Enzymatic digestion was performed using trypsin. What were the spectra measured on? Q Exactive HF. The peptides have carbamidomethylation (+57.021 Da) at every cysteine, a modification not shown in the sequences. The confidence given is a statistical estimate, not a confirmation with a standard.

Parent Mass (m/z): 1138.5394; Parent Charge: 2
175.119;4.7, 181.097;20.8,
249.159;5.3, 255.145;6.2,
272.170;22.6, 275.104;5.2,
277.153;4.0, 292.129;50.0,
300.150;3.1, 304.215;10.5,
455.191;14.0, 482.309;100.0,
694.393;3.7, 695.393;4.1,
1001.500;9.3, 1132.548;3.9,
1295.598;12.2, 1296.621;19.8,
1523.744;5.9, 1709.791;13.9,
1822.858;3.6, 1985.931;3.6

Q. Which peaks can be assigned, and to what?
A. 175.119 y1, 249.159 int. YL-28, 255.145 y2-17, 272.170 y2, 275.104 b2-17, 277.153 int. YL, 292.129 b2, 455.191 b3, 482.309 y4, 694.393 y6, 1001.500 y9, 1132.548 y10, 1295.598 y11

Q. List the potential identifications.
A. YQYLGENIYMGSYPDPIPR
Estimated confidence: 99%
Next best: none found